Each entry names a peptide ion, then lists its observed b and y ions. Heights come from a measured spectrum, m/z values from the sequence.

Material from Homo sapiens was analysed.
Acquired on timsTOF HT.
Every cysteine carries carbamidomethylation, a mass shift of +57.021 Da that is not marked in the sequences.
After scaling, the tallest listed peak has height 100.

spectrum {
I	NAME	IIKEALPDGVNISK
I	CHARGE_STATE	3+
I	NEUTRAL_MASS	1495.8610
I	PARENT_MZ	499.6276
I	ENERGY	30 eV
|Mass|Abundance|ion|
|---:|---:|---:|
|415.224|100|y8²⁺|
|555.350|35|b5|
|635.854|44|y12²⁺|
|668.434|40|b6|
|732.389|50|y7|
|829.441|58|y8|
|937.535|60|b9|
|1142.605|61|y11|
}

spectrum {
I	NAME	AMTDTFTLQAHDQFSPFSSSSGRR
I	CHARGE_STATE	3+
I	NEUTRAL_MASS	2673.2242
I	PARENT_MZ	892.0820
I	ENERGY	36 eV
|Mass|Abundance|ion|
|---:|---:|---:|
|520.207|37|b5|
|667.276|55|b6|
|729.342|76|y13²⁺|
|1004.485|65|y18²⁺|
|1078.019|61|y19²⁺|
|1128.543|72|y20²⁺|
|1236.581|100|y22²⁺|
}

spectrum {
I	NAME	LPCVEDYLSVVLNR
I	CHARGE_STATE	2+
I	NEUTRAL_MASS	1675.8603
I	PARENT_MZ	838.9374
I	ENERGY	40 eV
|Mass|Abundance|ion|
|---:|---:|---:|
|371.175|45|b3|
|402.246|63|y3|
|470.243|41|b4|
|599.286|57|b5|
|600.383|39|y5|
|687.415|100|y6|
|800.499|27|y7|
|963.562|91|y8|
|1078.589|38|y9|
|1207.632|41|y10|
|1275.629|63|b11|
|1306.700|45|y11|
|1466.731|34|y12|
}

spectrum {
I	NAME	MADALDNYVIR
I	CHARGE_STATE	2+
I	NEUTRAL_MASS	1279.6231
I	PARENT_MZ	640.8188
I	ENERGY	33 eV
|Mass|Abundance|ion|
|---:|---:|---:|
|318.112|49|b3|
|387.271|100|y3|
|389.149|53|b4|
|502.233|28|b5|
|550.335|36|y4|
|664.378|24|y5|
|779.405|39|y6|
|892.489|44|y7|
|963.526|33|y8|
|1078.553|71|y9|
|1149.590|68|y10|
}

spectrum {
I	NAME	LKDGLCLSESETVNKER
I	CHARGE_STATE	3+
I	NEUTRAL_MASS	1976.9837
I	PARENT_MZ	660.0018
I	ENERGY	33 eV
|Mass|Abundance|ion|
|---:|---:|---:|
|304.162|48|y2|
|357.213|31|b3|
|373.711|100|y6²⁺|
|432.257|37|y3|
|444.236|59|b8²⁺|
|481.749|70|y8²⁺|
|527.319|25|b5|
|546.299|27|y4|
|589.786|40|y10²⁺|
|645.368|26|y5|
|646.328|76|y11²⁺|
|687.349|35|b6|
|726.343|57|y12²⁺|
|746.416|37|y6|
|782.885|49|y13²⁺|
|800.433|43|b7|
|811.396|52|y14²⁺|
|868.910|94|y15²⁺|
|875.458|42|y7|
|932.957|40|y16²⁺|
|962.490|52|y8|
|1016.508|20|b9|
|1091.533|49|y9|
|1178.565|17|y10|
|1232.583|53|b11|
|1291.649|26|y11|
}

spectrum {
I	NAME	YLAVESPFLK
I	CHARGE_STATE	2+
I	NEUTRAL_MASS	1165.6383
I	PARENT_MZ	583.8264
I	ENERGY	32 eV
|Mass|Abundance|ion|
|---:|---:|---:|
|277.155|44|b2|
|348.192|43|b3|
|576.303|24|b5|
|591.350|38|y5|
|720.393|100|y6|
|819.461|46|y7|
|890.498|41|y8|
|1003.582|23|y9|
|1020.540|32|b9|
}

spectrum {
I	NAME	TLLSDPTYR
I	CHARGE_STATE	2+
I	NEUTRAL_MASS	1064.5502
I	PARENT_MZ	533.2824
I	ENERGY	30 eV
|Mass|Abundance|ion|
|---:|---:|---:|
|215.139|25|b2|
|328.223|65|b3|
|536.283|70|y4|
|651.310|15|y5|
|738.342|100|y6|
|851.426|76|y7|
|964.510|35|y8|
}

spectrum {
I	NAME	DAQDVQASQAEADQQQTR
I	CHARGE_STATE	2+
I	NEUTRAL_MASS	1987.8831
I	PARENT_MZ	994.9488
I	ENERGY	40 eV
|Mass|Abundance|ion|
|---:|---:|---:|
|404.225|99|y3|
|430.157|100|b4|
|657.284|32|b6|
|660.342|29|y5|
|728.321|45|b7|
|775.369|52|y6|
|846.406|51|y7|
|943.412|42|b9|
|975.449|52|y8|
|1014.449|58|b10|
|1046.486|32|y9|
|1143.491|24|b11|
|1261.577|40|y11|
|1332.614|29|y12|
|1460.672|60|y13|
|1585.672|35|b15|
}